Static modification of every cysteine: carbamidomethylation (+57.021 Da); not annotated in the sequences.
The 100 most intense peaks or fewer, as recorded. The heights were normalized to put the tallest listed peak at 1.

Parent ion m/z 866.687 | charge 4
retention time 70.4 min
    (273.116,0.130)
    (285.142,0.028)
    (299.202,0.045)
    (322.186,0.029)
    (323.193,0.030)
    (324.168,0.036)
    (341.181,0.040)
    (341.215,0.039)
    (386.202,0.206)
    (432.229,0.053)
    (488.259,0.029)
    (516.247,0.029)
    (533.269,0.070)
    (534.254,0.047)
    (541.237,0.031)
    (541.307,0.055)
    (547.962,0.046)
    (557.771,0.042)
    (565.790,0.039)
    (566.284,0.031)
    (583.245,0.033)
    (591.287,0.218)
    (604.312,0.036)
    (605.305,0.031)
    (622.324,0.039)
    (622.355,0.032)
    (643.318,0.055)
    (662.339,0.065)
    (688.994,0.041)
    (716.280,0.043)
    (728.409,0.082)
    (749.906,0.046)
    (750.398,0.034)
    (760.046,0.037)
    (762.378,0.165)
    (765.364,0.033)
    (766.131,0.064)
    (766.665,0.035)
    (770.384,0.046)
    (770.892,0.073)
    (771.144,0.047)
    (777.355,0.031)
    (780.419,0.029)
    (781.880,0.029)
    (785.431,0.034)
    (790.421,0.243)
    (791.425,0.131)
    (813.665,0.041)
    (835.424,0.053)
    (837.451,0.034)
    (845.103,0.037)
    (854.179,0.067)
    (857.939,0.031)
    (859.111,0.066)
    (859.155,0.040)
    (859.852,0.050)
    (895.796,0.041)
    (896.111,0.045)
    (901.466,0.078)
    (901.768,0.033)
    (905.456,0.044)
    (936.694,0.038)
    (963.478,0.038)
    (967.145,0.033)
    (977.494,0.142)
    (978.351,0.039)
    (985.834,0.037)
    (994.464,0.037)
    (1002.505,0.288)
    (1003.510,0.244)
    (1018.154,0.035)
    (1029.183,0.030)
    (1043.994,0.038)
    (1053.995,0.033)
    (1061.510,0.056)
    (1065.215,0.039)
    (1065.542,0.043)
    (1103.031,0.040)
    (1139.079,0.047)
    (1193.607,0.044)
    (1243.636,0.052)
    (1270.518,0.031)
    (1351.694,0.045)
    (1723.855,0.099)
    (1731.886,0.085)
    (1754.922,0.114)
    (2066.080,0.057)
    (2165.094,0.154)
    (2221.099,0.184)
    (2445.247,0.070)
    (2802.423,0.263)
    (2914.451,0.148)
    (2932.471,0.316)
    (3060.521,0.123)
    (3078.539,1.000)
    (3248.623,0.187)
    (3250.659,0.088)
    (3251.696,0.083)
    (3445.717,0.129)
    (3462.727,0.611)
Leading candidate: TNGIFQTQADIDNYKNAAGVVIQPN[+0.9840]AKPGDFR (prob. 0.98)
Modifications: deamidation on N25
Calculated monoisotopic mass: 3462.7168 Da
Matched intensity: 47%
Backbone bonds with an ion: 16 of 31
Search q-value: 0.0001
Protein match: TonB-linked outer membrane protein, SusC/RagA family (SAMN05444388_101374, A0A1M5GE35)
Observed mass: 3462.719 Da
Order not shown by the fragments: T1-N2, Q6-T7, Q8-K15, N16-A17, G19-V20, A26-K27, P28-D30, F31-R32
Interpreted peaks:
322.186,y2
591.287,y5
790.421,y7
905.456,y8
1002.505,y9
565.790,y10(2+)
1243.636,y11
622.324,y11(2+)
749.906,y14(2+)
785.431,y15(2+)
1754.922,y17
1351.694,y25(2+)
901.466,y25(3+)
3078.539,y28
3248.623,y30
273.116,b3
386.202,b4
533.269,b5
762.378,b7
1061.510,b20(2+)
2221.099,b21
2914.451,y27-17
3060.521,y28-18
516.247,b5-17
643.318,b6-18
2445.247,b23-17
791.425,y7+i
1003.510,y9+i

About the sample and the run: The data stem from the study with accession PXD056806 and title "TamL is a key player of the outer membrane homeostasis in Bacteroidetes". The sample was taken from Flavobacterium johnsoniae. Experimental condition: medium: CYE medium. Digestion: trypsin. For these measurements the instrument was timsTOF Pro.